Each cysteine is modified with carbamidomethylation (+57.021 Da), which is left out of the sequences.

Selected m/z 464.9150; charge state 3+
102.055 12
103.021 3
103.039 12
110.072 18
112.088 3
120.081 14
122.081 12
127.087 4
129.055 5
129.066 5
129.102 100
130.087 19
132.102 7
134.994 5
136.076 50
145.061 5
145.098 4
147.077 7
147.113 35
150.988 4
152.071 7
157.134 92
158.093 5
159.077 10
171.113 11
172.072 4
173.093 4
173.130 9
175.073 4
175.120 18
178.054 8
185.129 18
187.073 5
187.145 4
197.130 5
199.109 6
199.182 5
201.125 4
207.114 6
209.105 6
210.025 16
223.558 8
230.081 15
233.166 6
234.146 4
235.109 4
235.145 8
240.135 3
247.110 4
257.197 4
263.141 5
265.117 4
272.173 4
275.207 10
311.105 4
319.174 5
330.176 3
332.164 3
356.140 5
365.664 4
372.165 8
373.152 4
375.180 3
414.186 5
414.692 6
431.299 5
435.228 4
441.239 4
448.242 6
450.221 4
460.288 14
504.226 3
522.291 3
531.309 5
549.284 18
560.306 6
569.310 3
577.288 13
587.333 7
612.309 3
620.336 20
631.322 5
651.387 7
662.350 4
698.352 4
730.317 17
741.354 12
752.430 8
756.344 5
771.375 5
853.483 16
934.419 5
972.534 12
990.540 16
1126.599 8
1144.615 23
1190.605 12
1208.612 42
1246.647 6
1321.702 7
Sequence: AIM[Oxidation]AHTTGYGVKK
Match probability: 99%
PTMs: oxidation on M3
Share of listed intensity explained: 50%
Bonds covered: 10 of 12
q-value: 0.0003
Protein: eIF-2-alpha kinase activator GCN1 (GCN1, P33892)
Location: 1435-1447
Species: Saccharomyces cerevisiae
Observed mass: 1391.723 Da
Residues whose order the peaks leave open: G8-Y9, G10-V11
Fragment ions: y_1-H2O 129.10, a_2 157.13, Imm-Y 136.08, y_11 1208.61, y_1 147.11, y_11-CH4SO 1144.62, y_1-NH3 130.09, b_2 185.13, Imm-H 110.07, y_9 990.54, y_8 853.48, y_11-H2O 1190.61, y_9-H2O 972.53, y_2 275.21, y_7 752.43, y_12 1321.70, y_6 651.39, b_12 1246.65, internal-M[Oxidation]AH 356.14, y_4 431.30, y_2-H2O 257.20, y_12^3+ 441.24, b_3 332.16, y_10-H2O^2+ 522.29

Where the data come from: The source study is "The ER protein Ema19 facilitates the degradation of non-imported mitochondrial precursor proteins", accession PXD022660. The study's record names Chlamydomonas reinhardtii and Saccharomyces cerevisiae. The digestion used trypsin. Measured on Q Exactive HF. Charge deconvolution was applied to those fragments whose charge was readable.